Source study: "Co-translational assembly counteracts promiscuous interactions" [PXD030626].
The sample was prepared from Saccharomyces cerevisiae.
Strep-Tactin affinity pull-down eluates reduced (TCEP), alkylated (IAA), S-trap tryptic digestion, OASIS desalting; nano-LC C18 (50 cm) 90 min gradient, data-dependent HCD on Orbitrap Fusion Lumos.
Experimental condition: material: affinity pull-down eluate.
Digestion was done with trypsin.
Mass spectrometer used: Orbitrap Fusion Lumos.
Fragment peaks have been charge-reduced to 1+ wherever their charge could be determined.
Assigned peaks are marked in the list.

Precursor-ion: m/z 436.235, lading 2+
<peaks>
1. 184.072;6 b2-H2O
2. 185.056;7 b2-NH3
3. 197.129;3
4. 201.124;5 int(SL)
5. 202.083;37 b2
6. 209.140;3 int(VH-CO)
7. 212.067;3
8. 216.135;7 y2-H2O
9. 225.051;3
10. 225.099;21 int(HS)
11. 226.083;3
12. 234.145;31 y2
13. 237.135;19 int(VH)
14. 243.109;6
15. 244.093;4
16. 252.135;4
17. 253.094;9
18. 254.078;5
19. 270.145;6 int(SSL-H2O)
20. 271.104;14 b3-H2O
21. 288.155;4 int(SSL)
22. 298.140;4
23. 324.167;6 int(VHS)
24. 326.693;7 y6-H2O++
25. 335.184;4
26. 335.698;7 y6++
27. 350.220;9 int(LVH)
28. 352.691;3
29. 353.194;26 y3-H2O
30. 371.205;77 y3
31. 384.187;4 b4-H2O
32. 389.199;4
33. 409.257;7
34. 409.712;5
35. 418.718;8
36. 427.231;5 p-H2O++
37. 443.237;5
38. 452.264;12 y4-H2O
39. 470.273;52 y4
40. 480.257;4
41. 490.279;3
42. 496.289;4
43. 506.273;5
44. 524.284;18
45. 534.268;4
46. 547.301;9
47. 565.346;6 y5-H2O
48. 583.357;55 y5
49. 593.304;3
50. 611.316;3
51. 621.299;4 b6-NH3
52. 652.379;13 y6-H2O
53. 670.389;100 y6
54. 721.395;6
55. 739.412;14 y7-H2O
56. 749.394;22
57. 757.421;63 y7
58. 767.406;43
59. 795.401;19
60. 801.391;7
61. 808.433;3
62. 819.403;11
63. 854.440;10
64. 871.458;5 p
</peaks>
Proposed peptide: NSSLVHSK (0.99)
Formula: C36H62N12O13 | Explained intensity: 71% | Cleavages seen: 6 of 7 | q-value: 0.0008 | Protein's organism: Saccharomyces cerevisiae | Precursor neutral mass: 870.455 Da | Specificity: one end was not made by the enzyme